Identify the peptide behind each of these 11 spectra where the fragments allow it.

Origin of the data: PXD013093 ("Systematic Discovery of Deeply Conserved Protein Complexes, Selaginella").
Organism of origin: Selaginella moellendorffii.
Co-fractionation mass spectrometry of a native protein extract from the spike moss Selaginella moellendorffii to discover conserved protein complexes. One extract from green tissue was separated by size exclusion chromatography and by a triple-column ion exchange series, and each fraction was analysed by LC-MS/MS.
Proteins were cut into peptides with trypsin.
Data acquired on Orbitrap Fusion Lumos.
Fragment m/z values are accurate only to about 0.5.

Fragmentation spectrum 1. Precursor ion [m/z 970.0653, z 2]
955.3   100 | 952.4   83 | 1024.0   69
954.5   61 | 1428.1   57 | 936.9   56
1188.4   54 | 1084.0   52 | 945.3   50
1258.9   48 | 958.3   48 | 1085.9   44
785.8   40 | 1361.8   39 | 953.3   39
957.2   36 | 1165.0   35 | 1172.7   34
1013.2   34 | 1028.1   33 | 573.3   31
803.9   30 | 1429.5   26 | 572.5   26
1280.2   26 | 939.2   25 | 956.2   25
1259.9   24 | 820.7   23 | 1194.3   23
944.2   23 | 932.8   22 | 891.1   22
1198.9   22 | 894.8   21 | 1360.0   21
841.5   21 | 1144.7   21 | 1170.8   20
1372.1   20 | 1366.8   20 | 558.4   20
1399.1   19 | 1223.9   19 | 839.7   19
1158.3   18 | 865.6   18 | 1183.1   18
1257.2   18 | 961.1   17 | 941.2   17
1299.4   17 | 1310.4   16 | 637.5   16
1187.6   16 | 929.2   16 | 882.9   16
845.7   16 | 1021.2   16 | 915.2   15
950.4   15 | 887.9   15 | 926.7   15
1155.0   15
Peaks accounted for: 572.5 (y5); 785.8 (y8); 820.7 (y18++); 961.1 (precursor-H2O++); 1084.0 (y12); 1155.0 (b13); 1170.8 (y13); 1428.1 (y16)
Interpretation: EGLLVGISSGAAVAAAIQIAK
Estimated probability: 90%

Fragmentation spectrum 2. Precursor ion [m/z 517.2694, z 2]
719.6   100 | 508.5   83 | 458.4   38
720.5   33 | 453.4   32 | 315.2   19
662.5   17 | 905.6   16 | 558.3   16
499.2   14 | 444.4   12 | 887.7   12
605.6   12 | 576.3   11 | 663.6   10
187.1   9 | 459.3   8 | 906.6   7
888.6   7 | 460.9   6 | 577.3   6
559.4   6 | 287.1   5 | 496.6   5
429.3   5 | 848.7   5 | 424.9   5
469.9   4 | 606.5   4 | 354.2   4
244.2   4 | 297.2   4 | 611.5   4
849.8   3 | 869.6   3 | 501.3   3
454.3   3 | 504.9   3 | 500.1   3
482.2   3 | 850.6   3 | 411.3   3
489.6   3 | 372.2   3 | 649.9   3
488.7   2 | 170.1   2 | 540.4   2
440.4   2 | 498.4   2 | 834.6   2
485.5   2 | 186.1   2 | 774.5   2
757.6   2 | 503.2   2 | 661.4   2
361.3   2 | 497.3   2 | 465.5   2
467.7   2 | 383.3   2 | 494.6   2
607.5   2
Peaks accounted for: 297.2 (b4-H2O); 315.2 (b4); 354.2 (b5-H2O); 372.2 (b5); 411.3 (b6-H2O); 424.9 (y8++); 429.3 (b6); 440.4 (y4-H2O); 444.4 (y9-H2O++); 453.4 (y9++); 458.4 (y4); 459.3 (y4 13C); 508.5 (precursor-H2O++); 558.3 (b7-H2O); 559.4 (b7-H2O 13C); 576.3 (b7); 605.6 (y5); 606.5 (y5 13C); 662.5 (y6); 719.6 (y7); 720.5 (y7 13C); 848.7 (y8); 869.6 (b10-H2O); 887.7 (b10 or y9-H2O); 905.6 (y9); 906.6 (y9 13C)
Interpretation: GAGEGGFPTIK
Estimated probability: 99%

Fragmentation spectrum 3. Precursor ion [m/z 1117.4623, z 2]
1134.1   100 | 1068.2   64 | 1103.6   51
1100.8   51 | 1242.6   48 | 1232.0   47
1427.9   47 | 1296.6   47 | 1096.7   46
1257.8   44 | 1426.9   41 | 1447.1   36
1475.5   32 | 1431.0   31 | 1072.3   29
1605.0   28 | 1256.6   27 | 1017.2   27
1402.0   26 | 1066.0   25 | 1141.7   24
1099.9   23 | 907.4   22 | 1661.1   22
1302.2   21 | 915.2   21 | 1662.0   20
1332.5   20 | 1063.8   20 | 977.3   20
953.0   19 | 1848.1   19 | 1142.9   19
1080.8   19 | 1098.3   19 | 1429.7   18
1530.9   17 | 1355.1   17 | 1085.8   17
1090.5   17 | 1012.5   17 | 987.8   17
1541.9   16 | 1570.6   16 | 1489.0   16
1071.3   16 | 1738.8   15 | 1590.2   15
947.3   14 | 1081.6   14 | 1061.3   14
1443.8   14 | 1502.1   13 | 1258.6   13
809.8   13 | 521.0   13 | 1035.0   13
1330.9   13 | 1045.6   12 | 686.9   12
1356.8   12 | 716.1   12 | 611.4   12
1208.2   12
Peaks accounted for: 611.4 (y5); 1017.2 (y17++); 1141.7 (y9); 1256.6 (y10); 1426.9 (y12); 1443.8 (b13-NH3); 1661.1 (y14); 1662.0 (y14 13C)
Interpretation: NSWGESFGLDGYFYM[+15.9949]EMGK
Estimated probability: 50%
Lower-ranked matches: NSWGESFGLDGYFYMEM[+15.9949]GK [35%]

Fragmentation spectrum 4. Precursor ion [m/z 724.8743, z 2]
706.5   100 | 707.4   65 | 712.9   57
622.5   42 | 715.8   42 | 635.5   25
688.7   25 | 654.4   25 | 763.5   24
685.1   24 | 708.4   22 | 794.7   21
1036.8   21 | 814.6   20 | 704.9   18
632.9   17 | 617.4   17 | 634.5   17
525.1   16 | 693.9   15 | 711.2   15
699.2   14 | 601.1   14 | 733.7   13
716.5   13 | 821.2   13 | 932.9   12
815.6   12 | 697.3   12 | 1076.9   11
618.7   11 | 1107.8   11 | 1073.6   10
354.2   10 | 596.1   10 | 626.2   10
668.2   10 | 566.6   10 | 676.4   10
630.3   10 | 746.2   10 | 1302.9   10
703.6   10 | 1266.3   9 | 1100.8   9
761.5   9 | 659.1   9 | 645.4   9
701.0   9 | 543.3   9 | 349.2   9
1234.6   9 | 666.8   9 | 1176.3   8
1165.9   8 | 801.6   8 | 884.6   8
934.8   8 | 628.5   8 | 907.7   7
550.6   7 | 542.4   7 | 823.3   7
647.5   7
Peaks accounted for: 542.4 (b5); 622.5 (y5); 715.8 (precursor-H2O++); 794.7 (y7); 884.6 (b9); 907.7 (y8); 1036.8 (y9); 1165.9 (y10); 1302.9 (b12)
Interpretation: AIVEEIGDGDFRK
Estimated probability: 90%

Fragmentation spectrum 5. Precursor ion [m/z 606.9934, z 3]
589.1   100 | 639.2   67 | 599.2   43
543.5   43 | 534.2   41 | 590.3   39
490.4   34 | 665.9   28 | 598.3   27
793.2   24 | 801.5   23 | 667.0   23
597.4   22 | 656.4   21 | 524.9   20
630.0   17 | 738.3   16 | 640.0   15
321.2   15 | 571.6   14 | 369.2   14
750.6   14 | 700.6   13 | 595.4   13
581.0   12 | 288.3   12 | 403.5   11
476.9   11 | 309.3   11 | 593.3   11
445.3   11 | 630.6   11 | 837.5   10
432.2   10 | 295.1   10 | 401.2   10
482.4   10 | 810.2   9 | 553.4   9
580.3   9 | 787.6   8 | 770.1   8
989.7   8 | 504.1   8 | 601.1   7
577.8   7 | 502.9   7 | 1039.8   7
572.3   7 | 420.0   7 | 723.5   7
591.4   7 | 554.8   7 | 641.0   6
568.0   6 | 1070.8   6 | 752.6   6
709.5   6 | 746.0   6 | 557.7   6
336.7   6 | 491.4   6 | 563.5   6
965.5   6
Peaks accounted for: 288.3 (y2); 403.5 (y3); 476.9 (y8++); 490.4 (y4); 491.4 (y4 13C); 534.2 (y9++); 543.5 (b5); 639.2 (y11++); 746.0 (y13++); 750.6 (y6); 810.2 (y14++)
Interpretation: TVQTLPLNSDFLSDLR
Estimated probability: 95%

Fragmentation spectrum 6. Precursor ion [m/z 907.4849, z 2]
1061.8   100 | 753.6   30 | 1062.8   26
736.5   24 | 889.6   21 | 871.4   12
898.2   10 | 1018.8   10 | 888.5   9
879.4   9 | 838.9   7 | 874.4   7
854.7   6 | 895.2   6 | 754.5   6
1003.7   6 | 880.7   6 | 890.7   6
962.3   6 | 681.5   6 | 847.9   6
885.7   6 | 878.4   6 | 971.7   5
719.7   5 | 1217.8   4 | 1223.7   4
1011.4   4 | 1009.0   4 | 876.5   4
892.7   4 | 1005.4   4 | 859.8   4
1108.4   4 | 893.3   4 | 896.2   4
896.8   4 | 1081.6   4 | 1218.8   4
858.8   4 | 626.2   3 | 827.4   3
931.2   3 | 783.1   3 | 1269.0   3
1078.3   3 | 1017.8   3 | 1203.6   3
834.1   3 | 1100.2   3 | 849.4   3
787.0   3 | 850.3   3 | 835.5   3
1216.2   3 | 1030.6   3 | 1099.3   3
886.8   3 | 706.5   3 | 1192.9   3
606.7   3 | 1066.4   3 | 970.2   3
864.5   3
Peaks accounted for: 736.5 (b7-NH3); 753.6 (b7); 754.5 (b7 13C); 1061.8 (y9); 1217.8 (y11); 1218.8 (y11 13C)
Interpretation: IQQLNGVPPDFPSFVR
Estimated probability: 85%

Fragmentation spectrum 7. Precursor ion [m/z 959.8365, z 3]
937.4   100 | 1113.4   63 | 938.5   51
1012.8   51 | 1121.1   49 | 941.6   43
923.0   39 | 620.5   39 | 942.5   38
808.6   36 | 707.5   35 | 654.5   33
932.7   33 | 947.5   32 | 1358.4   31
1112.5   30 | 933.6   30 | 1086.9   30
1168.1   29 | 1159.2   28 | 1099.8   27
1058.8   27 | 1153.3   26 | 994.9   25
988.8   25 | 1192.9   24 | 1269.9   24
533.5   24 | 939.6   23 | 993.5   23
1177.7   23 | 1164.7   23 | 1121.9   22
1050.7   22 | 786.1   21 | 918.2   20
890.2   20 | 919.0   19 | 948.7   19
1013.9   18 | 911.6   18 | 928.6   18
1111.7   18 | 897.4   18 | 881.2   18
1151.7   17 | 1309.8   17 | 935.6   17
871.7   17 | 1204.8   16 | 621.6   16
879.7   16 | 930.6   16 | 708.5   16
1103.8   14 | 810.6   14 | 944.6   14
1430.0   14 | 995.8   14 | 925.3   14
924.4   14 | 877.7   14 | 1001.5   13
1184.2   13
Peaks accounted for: 533.5 (y5); 620.5 (y6); 621.6 (y6 13C); 654.5 (b6); 707.5 (y7); 708.5 (y7 13C); 808.6 (y8); 890.2 (y18++); 937.4 (y9); 938.5 (y9 13C); 1012.8 (b10); 1013.9 (b10 13C); 1050.7 (y10); 1099.8 (b11); 1112.5 (y23++); 1151.7 (y11); 1192.9 (b25-H2O++); 1269.9 (b13); 1309.8 (y13)
Interpretation: GIELLQGTTVSGLDIAASTLETSSGDTIK
Estimated probability: 90%

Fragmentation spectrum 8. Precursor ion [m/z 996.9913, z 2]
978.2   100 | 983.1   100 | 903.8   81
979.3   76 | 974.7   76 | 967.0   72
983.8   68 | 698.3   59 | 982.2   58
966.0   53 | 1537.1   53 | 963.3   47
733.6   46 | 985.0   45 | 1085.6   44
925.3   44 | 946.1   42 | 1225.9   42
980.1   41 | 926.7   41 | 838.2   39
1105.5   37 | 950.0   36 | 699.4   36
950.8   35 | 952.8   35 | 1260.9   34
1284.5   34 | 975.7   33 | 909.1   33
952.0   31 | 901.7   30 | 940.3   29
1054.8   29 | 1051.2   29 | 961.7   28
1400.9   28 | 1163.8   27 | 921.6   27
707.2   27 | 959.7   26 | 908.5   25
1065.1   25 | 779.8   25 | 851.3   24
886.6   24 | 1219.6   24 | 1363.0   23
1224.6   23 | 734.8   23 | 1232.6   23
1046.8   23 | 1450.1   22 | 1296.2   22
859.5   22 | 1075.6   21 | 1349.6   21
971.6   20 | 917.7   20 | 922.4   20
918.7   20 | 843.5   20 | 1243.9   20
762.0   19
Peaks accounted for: 733.6 (y6); 734.8 (y6 13C); 903.8 (y8); 974.7 (y9); 975.7 (y9 13C); 1260.9 (b13); 1363.0 (y13); 1400.9 (b15-H2O); 1450.1 (y14); 1537.1 (y15)
Interpretation: ELDVSSSDSVAGLASWLEK
Estimated probability: 90%

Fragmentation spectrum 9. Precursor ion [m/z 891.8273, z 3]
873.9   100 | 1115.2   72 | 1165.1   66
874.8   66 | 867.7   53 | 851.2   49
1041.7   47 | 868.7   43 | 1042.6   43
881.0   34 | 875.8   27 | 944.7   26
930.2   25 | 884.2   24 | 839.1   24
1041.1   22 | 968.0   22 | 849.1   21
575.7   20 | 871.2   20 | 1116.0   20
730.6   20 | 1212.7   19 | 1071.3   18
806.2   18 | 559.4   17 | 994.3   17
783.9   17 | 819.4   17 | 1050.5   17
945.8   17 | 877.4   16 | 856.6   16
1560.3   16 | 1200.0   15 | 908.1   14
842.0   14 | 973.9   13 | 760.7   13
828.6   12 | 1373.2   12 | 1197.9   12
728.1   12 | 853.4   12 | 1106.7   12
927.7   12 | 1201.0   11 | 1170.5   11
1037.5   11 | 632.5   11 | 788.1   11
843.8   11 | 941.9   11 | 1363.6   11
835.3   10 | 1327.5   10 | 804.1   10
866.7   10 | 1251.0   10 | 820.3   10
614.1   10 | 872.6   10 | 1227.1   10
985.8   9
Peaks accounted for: 575.7 (b5); 828.6 (b8); 873.9 (y8); 874.8 (y8 13C); 927.7 (b9); 944.7 (y9); 945.8 (y9 13C); 1050.5 (y21++); 1200.0 (b24++); 1560.3 (b15)
Interpretation: SINM[+15.9949]IPGVVESGLFVGIANTVLVATR
Estimated probability: 90%

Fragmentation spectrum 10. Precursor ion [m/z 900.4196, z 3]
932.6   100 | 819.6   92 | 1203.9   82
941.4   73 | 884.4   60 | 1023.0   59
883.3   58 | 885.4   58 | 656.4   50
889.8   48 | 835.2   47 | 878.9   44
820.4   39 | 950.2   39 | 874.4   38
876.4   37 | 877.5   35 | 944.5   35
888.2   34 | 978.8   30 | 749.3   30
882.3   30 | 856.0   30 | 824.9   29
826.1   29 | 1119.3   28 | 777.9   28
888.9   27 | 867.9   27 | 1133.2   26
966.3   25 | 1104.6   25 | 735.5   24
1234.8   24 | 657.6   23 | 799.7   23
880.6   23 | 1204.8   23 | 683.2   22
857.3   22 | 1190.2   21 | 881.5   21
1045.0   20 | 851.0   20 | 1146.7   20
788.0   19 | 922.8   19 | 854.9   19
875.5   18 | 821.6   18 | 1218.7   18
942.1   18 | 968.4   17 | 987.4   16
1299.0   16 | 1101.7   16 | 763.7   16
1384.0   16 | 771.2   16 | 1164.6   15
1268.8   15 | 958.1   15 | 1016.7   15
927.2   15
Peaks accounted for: 656.4 (y6); 749.3 (b13++); 819.6 (y7); 820.4 (y7 13C); 835.2 (b15++); 884.4 (b16++); 932.6 (y8); 941.4 (b17++); 1023.0 (b18++); 1146.7 (y10); 1190.2 (b21++); 1203.9 (y11); 1204.8 (y11 13C)
Interpretation: VHEEEGITEDMLLGDVLYYGDSSK
Estimated probability: 90%

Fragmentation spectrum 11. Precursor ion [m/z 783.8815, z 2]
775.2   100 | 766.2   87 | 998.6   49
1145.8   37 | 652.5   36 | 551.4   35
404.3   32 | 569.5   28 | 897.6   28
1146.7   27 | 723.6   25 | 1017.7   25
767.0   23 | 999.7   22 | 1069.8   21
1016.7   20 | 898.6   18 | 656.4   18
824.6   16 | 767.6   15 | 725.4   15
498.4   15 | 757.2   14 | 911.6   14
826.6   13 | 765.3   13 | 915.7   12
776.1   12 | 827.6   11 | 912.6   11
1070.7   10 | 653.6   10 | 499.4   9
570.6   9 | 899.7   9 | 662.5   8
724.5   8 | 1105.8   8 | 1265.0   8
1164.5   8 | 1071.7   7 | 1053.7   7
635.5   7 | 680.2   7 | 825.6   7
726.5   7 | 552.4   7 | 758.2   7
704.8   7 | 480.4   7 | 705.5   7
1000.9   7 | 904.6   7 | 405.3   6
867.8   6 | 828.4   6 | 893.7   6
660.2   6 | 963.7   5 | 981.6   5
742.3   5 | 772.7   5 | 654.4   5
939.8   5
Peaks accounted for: 404.3 (y3); 405.3 (y3 13C); 480.4 (b4-H2O); 498.4 (b4); 551.4 (y4); 569.5 (b5); 570.6 (b5 13C); 652.5 (y5); 653.6 (y5 13C); 656.4 (b6); 705.5 (y6-H2O); 723.6 (y6); 724.5 (y6 13C); 725.4 (b7-H2O); 775.2 (precursor-H2O++); 824.6 (y7); 825.6 (y7 13C); 893.7 (y8-H2O); 897.6 (b9-H2O); 898.6 (b9-H2O 13C); 911.6 (y8); 915.7 (b9); 981.6 (y9-NH3); 998.6 (y9); 999.7 (y9 13C); 1016.7 (b10); 1069.8 (y10); 1070.7 (y10 13C)
Interpretation: [-17.0265]-QWTVASSTATFTQR
Estimated probability: 99%